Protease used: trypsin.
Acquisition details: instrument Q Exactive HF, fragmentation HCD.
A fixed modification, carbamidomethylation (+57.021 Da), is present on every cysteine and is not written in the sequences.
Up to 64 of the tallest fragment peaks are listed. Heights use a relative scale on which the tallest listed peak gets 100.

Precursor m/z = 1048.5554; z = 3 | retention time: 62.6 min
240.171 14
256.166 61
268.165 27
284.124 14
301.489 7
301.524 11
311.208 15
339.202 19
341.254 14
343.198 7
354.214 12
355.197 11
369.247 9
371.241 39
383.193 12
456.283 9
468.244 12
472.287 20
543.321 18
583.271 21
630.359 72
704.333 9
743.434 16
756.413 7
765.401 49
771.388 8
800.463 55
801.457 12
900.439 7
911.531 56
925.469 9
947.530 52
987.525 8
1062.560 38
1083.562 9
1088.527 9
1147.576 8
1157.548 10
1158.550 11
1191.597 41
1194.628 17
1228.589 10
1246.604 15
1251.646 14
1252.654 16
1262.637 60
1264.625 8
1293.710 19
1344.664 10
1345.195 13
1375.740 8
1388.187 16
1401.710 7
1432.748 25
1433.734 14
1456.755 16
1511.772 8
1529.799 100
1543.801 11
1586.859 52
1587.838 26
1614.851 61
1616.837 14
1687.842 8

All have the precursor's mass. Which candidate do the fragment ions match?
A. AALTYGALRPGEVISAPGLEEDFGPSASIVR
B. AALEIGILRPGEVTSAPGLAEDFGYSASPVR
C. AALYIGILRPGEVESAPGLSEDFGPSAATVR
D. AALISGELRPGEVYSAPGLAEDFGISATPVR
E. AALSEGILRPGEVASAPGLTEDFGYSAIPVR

D, AALISGELRPGEVYSAPGLAEDFGISATPVR.

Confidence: 99%
Fragment assignments: 256.166 (b3) | 268.165 (int(PGL)) | 284.124 (int(PGE)) | 339.202 (int(APGL)) | 341.254 (a4) | 354.214 (y3-NH3) | 369.247 (b4) | 371.241 (y3) | 383.193 (int(PGEV)) | 456.283 (b5) | 468.244 (int(PGLAE)) | 472.287 (y4) | 543.321 (y5) | 583.271 (int(PGLAED)) | 630.359 (y6) | 743.434 (y7) | 765.401 (y15^2) | 800.463 (y8) | 911.531 (b9) | 947.530 (y9) | 1062.560 (y10) | 1191.597 (y11) | 1194.628 (b12) | 1251.646 (y24^2) | 1262.637 (y12) | 1293.710 (b13) | 1344.664 (y26^2) | 1375.740 (y13) | 1388.187 (y27^2) | 1432.748 (y14) | 1456.755 (b14) | 1511.772 (y15-H2O) | 1529.799 (y15) | 1543.801 (b15) | 1586.859 (a16) | 1614.851 (b16) | 1687.842 (y17)